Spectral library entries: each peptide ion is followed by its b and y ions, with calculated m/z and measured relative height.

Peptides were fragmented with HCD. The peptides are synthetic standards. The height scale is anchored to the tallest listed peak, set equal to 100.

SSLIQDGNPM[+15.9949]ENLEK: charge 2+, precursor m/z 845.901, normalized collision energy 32
147.113 15 y1
175.071 11 b2
276.155 15 y2
288.155 100 b3
389.239 11 y3
401.239 30 b4
438.710 7 y7^2+
503.282 24 y4
529.298 4 b5
632.325 15 y5
644.325 4 b6
645.785 6 y11^2+
701.346 2 b7
702.327 6 y12^2+
779.360 6 y6
815.389 4 b8
876.413 98 y7
990.456 9 y8
1047.478 35 y9
1162.505 56 y10
1290.563 39 y11
1403.647 11 y12

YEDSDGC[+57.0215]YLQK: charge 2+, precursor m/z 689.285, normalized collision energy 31
147.113 39 y1
275.171 19 y2
293.113 57 b2
388.255 22 y3
408.140 18 b3
495.172 2 b4
543.232 6 y9^2+
551.319 15 y4
610.199 3 b5
711.349 8 y5
768.371 40 y6
883.398 26 y7
970.430 41 y8
1085.457 100 y9
1214.499 27 y10

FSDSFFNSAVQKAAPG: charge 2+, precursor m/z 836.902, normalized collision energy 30
173.092 100 y2
235.108 8 b2
244.129 14 y3
350.135 7 b3
437.167 6 b4
443.261 7 y5
571.320 5 y6
584.235 5 b5
670.388 2 y7
731.304 2 b6
845.346 2 b7
942.500 5 y10
1003.416 2 b9
1089.569 4 y11
1102.484 4 b10
1230.543 3 b11
1429.675 7 b13
1500.712 16 b14

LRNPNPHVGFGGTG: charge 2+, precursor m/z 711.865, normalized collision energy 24
270.192 11 b2
384.235 18 b3
415.225 25 b7^2+
438.198 11 y5
464.759 36 b8^2+
493.270 32 b9^2+
495.220 61 y6
566.804 86 b10^2+
594.288 43 y7
595.331 96 b5
623.826 39 b12^2+
674.349 54 b13^2+
828.400 46 y9
829.443 68 b7
928.511 100 b8
985.533 11 b9
1039.496 18 y11

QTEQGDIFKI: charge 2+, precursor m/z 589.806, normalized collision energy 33
132.102 26 y1
230.114 14 b2
260.197 100 y2
359.156 11 b3
407.265 36 y3
520.349 15 y4
524.259 19 b9^2+
544.236 13 b5
692.398 37 y6
772.347 8 b7
820.456 14 y7
949.499 11 y8
1050.547 12 y9